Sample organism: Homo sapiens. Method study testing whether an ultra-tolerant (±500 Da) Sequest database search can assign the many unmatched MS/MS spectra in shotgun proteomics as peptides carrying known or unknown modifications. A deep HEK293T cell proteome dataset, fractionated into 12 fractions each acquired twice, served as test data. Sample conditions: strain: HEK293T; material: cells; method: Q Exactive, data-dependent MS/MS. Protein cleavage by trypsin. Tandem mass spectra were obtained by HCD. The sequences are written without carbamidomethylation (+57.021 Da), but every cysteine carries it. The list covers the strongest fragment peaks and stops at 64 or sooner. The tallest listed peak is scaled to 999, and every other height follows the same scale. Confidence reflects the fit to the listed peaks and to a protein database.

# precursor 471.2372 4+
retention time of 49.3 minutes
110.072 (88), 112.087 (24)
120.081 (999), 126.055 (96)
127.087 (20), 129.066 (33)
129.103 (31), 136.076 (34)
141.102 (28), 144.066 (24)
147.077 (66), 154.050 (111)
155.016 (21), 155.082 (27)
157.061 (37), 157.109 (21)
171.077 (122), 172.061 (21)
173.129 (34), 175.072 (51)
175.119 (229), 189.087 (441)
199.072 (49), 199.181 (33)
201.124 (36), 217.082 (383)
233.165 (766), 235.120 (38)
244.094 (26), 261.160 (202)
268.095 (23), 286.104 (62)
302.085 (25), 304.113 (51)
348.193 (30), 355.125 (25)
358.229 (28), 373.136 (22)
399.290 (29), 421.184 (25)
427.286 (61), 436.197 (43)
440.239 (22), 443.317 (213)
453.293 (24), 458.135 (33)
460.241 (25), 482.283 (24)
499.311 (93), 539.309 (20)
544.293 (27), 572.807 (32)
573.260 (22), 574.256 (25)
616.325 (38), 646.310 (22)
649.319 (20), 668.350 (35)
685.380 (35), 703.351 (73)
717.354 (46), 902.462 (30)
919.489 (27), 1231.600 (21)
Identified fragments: 120.081 = Imm-F, 233.165 = a2, 189.087 = int. SE-CO, 217.082 = int. SE, 175.119 = y1, 261.160 = b2, 499.311 = y4, 110.072 = Imm-H, 703.351 = y14++, 147.077 = int. SS-CO, 286.104 = int. SES-H2O, 304.113 = int. SES, 175.072 = int. SS, 199.072 = int. SE-H2O, 235.120 = int. PH, 616.325 = y12++, 157.061 = int. SS-H2O, 201.124 = int. LS, 685.380 = y6, 668.350 = y6-NH3, 173.129 = int. LS-CO, 572.807 = y11++, 902.462 = y8-NH3, 348.193 = b3, 919.489 = y8, 155.082 = int. GP, 544.293 = y10++, 421.184 = int. PHGE, 112.087 = Imm-R-NH3, 482.283 = y4-NH3, 157.109 = y1-H2O, 127.087 = int. GP-CO
Call: FLSESSSGPAPHGEPARR (prob. 0.99)
Mods: none
Elemental formula: C80H124N26O27
Monoisotopic mass: 1880.9129 Da
Cleavages seen: 10 of 17
Protein match: Kinase D-interacting substrate of 220 kDa (KIDINS220, Q9ULH0)